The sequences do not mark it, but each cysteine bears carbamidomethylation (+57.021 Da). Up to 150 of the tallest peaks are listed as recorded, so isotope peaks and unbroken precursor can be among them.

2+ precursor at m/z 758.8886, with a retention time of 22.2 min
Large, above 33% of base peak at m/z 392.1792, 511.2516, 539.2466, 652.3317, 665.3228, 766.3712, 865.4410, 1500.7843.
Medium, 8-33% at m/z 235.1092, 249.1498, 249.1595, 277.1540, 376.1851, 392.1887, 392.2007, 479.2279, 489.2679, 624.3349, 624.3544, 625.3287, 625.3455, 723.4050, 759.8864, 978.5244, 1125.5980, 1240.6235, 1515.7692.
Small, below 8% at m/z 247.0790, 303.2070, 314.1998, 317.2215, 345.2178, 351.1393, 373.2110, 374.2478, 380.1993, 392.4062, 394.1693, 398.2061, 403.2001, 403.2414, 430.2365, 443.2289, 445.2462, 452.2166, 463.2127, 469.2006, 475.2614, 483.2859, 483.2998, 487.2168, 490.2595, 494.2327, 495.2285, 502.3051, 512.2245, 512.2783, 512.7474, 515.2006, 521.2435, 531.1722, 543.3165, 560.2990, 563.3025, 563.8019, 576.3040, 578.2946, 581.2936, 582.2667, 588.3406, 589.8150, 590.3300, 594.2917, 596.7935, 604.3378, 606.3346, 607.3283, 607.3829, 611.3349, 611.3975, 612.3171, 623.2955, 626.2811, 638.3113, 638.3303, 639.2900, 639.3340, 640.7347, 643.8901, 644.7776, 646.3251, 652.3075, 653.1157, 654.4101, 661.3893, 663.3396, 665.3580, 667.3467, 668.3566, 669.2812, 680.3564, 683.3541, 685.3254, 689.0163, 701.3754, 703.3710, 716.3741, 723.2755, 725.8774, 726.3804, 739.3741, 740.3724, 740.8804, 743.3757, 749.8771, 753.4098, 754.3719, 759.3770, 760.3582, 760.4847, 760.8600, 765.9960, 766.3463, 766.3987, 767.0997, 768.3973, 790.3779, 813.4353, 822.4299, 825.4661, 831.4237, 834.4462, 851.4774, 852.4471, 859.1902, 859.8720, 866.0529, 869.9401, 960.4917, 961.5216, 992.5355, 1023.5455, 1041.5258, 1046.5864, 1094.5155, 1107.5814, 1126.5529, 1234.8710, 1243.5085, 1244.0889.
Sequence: YIDFLVTSVSNMK [0.99]
Modified residues: none
Precursor mass error: -1.1 ppm
Bond coverage: 9 of 12
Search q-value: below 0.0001
Species: Saccharomyces cerevisiae
Order not shown by the fragments: Y1-I2, N11-K13
Ion assignments:
- 766.3712: y7
- 865.4410: y8
- 392.1792: b3
- 539.2466: b4
- 511.2516: a4
- 665.3228: y6
- 652.3317: b5
- 978.5244: y9
- 479.2279: y4
- 249.1595: a2
- 376.1851: int. IDF
- 1240.6235: y11
- 392.2007: y3
- 624.3349: a5
- 489.2679: int. IDFL
- 277.1540: b2
- 1125.5980: b10
- 578.2946: y5
- 668.3566: y12-H2O^2
- 563.8019: y10^2+i
- 749.8771: precursor-H2O^2
- 852.4471: b7
- 563.3025: y10^2
- 1107.5814: b10-H2O
- 834.4462: b7-H2O
- 521.2435: b4-H2O

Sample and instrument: The sample comes from Saccharomyces cerevisiae. Recorded for this sample: strain: BY4741; material: isolated vacuoles; genotype: vps35 deletion; time: stationary phase. Proteins were digested with trypsin. The instrument was timsTOF Pro.